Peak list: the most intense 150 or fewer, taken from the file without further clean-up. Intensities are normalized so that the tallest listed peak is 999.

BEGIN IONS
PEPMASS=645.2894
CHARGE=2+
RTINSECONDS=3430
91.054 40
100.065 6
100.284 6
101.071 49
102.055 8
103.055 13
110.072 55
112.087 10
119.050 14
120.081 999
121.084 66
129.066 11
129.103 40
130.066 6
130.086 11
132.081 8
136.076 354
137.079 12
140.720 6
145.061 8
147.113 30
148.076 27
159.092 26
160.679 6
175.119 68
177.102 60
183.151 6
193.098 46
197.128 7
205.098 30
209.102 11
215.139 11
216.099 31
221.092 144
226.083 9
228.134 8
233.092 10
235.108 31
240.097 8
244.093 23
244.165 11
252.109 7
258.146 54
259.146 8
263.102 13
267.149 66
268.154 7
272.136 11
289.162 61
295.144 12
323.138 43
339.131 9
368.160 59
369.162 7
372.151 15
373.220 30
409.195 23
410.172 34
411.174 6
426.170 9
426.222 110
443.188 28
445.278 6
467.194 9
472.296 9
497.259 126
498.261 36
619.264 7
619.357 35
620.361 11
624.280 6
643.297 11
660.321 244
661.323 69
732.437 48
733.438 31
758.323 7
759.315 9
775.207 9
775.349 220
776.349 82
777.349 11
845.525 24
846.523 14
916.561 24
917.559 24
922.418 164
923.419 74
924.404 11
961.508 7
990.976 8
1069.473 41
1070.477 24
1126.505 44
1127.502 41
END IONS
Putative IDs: {"YGFFDYAHNR": "secure, 99%"}
Mods: none | Backbone bonds with an ion: 9 of 9
Matched peaks: 120.081 (imm(F)), 136.076 (imm(Y)), 660.321 (y5), 775.349 (y6), 922.418 (y7), 221.092 (b2), 497.259 (y4), 426.222 (y3), 776.349 (y6 isotope), 923.419 (y7 isotope), 661.323 (y5 isotope), 175.119 (y1), 267.149 (int(FF-CO)), 121.084 (imm(F) isotope), 289.162 (y2), 177.102 (int(GF-CO)), 368.160 (b3), 110.072 (imm(H)), 193.098 (a2), 1126.505 (y9), 1127.502 (y9 isotope), 498.261 (y4 isotope), 410.172 (int(FFD)), 235.108 (int(YA)), 205.098 (int(GF)), 409.195 (y3-NH3), 263.102 (int(FD)), 137.079 (imm(Y) isotope), 295.144 (int(FF)), 272.136 (y2-NH3), 209.102 (int(AH)), 643.297 (y5-NH3), 777.349 (y6 2nd isotope), 112.087 (imm(R-NH3)), 467.194 (int(GFFD)), 426.170 (int(FDY)), 252.109 (int(HN)), 369.162 (b3 isotope), 268.154 (int(FF-CO) isotope), 758.323 (y6-NH3), 411.174 (int(FFD) isotope)

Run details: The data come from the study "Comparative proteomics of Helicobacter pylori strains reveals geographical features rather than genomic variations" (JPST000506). The sample: organism: Helicobacter pylori. Proteins were digested with trypsin.